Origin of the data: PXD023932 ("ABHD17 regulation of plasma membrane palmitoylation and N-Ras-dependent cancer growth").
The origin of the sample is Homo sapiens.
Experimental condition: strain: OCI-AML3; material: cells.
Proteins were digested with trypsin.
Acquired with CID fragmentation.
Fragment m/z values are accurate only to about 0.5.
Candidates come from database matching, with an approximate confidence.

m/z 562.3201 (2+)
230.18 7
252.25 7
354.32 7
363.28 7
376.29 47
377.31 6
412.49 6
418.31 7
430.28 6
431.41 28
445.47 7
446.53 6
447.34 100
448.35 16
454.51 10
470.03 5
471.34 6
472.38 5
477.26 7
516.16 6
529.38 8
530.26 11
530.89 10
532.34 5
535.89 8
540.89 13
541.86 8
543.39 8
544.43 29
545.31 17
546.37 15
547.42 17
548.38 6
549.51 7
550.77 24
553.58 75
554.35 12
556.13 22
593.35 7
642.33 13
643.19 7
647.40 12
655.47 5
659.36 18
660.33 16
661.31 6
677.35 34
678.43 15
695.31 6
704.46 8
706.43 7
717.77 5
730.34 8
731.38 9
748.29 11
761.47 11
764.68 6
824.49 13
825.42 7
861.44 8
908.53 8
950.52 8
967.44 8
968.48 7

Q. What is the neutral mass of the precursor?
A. 1122.626 Da, obtained as 2 × (m/z − 1.00728).

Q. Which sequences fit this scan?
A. TNFNSIAK[TMT6plex]
Reliability: 0.98

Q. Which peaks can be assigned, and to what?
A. 363.28 is b(3) | 376.29 is y(1) | 377.31 is y(1) M+1 | 430.28 is y(2)-NH3 | 447.34 is y(2) | 448.35 is y(2) M+1 | 477.26 is b(4) | 543.39 is y(3)-NH3 | 553.58 is prec-H2O 2+ | 647.40 is y(4) | 659.36 is b(6)-H2O | 677.35 is b(6) | 678.43 is b(6) M+1 | 730.34 is b(7)-H2O | 731.38 is b(7)-NH3 | 748.29 is b(7) | 761.47 is y(5) | 908.53 is y(6)

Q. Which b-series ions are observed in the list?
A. b3, b4, b6 and b7.

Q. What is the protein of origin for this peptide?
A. sn-1-specific diacylglycerol lipase ABHD11 (ABHD11, Q8NFV4), residues 71 to 78.

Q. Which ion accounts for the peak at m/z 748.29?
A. m/z 748.29 corresponds to b(7), i.e. the first 7 residues (TNFNSIA), charge 1+.

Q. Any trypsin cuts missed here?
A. Missed sites: 0.